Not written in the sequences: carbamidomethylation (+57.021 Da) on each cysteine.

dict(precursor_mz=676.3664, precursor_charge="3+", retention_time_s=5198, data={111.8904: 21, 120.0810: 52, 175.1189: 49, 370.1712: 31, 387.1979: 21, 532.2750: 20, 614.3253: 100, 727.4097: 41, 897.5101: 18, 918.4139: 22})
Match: VDFGIAEADIVAVLGAVPDR
Posterior probability: 90%
Formula: C91H147N23O29
Precursor mass error: +1.9 ppm
Intensity explained: 94%
Cleavages seen: 7 of 19
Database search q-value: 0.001
From protein: Bifunctional NAD(P)H-hydrate repair enzyme (nnrE, Q31NR6)
Protein's organism: Synechococcus elongatus
Measured neutral mass: 2026.077 Da
Assigned peaks: 120.0810 immonium F, 175.1189 y1, 370.1712 y3-NH3, 387.1979 y3, 532.2750 b5, 614.3253 y6, 727.4097 y7, 897.5101 y9, 918.4139 b9

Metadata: Organism(s): Synechococcus elongatus PCC 7942 = FACHB-805. Recorded for this sample: strain: PCC 7942; material: isolated thylakoid membranes; genotype: wild type; medium: BG11; treatment: growth light (40 µmol photons m-2 s-1); time: 14 days. The sample was digested using trypsin. The measurements were made on Q Exactive.